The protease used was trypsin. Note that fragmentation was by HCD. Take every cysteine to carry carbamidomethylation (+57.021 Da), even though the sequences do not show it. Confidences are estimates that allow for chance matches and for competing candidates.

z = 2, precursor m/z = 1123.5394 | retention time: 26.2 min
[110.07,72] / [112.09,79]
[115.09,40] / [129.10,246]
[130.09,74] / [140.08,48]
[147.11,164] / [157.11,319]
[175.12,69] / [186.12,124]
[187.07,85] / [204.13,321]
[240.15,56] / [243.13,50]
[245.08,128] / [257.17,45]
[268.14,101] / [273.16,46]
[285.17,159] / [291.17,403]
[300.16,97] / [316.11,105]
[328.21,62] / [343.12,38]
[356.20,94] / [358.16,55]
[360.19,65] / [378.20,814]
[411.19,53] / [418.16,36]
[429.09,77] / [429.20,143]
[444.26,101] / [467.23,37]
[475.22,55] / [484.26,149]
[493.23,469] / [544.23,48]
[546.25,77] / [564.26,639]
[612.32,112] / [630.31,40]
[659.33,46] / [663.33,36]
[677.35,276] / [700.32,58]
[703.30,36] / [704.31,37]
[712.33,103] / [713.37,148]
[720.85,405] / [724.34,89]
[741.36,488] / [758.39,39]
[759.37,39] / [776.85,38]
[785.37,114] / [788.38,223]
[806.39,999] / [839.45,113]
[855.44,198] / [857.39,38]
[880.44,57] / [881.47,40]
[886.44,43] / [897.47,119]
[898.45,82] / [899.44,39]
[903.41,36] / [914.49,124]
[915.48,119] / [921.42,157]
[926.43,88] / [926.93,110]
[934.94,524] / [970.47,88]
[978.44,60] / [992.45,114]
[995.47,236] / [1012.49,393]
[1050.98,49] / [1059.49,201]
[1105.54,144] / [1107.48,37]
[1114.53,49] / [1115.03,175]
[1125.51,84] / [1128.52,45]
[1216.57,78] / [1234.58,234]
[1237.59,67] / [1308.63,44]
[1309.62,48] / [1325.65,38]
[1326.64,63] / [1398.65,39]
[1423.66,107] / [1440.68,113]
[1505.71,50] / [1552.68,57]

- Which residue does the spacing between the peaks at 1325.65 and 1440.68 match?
  Peak-to-peak difference 115.03; matches aspartate (D), residue mass 115.03.

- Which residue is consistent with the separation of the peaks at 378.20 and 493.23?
  The residue mass of asparagine (N) with deamidation is 115.03, which matches the gap of 115.03.

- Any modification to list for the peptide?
  Yes. Reportable: deamidation on N16.

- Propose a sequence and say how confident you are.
  RQAQQERDELADEIAN[+0.9840]SSGK
Conf.: confident
Lower-ranked matches: none

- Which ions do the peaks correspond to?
  y1 = 147.11, y2 = 204.13, y3 = 291.17, y4 = 378.20, y5 = 493.23, y6 = 564.26, y7 = 677.35, y8 = 806.39, y9 = 921.42, y10 = 992.45, y11 = 1105.54, y12 = 1234.58, y14 = 1505.71, b2 = 285.17, b3 = 356.20, b4 = 484.26, b5 = 612.32, b6 = 741.36, b7 = 897.47, b8 = 1012.49, b11 = 1325.65, b11²⁺ = 663.33, b12 = 1440.68, b12²⁺ = 720.85, b13²⁺ = 785.37, b16²⁺ = 934.94, y1-H2O = 129.10, y1-NH3 = 130.09, y2-H2O = 186.12, y3-H2O = 273.16, y4-H2O = 360.19, y5-H2O = 475.22, y6-H2O = 546.25, y7-H2O = 659.33, y8-H2O = 788.38, y9-H2O = 903.41, y12-H2O = 1216.57, b2-NH3 = 268.14, b4-NH3 = 467.23, b6-NH3 = 724.34, b7-NH3 = 880.44, b8-NH3 = 995.47, b10-NH3 = 1237.59, b11-NH3 = 1308.63, b12-NH3 = 1423.66, b12-NH3²⁺ = 712.33, b13-NH3²⁺ = 776.85, b16-NH3²⁺ = 926.43, a2 = 257.17, a3 = 328.21, a6 = 713.37, p-H2O²⁺ = 1114.53, p-NH3²⁺ = 1115.03, int. AD = 187.07, int. EL = 243.13, int. DE = 245.08, int. LAD = 300.16, int. ADE = 316.11, int. DEL = 358.16, int. DELA = 429.20, Imm-R-NH3 = 112.09, b16-NH3²⁺ M+1 = 926.93, b11-NH3 M+1 = 1309.62

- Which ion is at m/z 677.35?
  The peak at m/z 677.35 is the ion y7, which here means the last 7 residues (IANSSGK), charge 1+.

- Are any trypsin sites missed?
  Number missed: 2, directly after R1 and R7.

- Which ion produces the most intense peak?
  m/z: 806.39 | Ion: y8 | Description: the last 8 residues (EIANSSGK), charge 1+